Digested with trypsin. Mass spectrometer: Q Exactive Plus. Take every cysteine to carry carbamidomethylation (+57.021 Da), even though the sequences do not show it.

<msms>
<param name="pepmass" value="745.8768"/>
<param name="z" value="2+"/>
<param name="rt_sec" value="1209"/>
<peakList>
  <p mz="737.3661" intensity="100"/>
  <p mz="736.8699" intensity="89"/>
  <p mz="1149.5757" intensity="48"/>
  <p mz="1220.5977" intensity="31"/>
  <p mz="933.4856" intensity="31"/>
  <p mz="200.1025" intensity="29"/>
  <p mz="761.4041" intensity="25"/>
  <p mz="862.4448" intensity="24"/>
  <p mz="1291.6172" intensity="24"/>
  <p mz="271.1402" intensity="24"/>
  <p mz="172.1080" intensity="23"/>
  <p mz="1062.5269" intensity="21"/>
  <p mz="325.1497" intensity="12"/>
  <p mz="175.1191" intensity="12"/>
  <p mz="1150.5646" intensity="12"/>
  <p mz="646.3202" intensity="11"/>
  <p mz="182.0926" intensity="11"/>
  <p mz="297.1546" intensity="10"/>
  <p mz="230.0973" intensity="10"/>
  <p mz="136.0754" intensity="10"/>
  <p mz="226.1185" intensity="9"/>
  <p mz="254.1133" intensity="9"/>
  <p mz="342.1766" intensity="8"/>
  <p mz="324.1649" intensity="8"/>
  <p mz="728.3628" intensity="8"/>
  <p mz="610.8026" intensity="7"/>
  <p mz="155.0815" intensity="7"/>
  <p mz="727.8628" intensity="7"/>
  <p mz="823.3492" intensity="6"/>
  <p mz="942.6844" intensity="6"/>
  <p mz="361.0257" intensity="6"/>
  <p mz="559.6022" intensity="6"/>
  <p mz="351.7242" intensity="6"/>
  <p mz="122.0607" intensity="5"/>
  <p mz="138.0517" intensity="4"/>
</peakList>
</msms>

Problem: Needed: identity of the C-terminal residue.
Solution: R = arginine.

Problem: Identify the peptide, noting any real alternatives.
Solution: QAAASEATSEKLER
Certainty: confident, 99%

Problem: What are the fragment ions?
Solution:
175.1191 → y1 +R
761.4041 → y6
862.4448 → y7 +T
933.4856 → y8 +A
1062.5269 → y9 +E
1149.5757 → y10 +S
1220.5977 → y11 +A
610.8026 → y11++
1291.6172 → y12 +A
646.3202 → y12++
200.1025 → b2 +QA
271.1402 → b3 +A
342.1766 → b4 +A
182.0926 → b2-H2O
254.1133 → b3-NH3
324.1649 → b4-H2O
325.1497 → b4-NH3
172.1080 → a2
736.8699 → parent-H2O++
737.3661 → parent-NH3++

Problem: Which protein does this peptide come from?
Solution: Transmembrane protein (TGGT1_313080, S7W1K2), residues 164 to 177.

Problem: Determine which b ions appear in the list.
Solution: b2, b3 and b4.

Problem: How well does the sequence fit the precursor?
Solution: Calc. m/z 745.8759, error +1.2 ppm.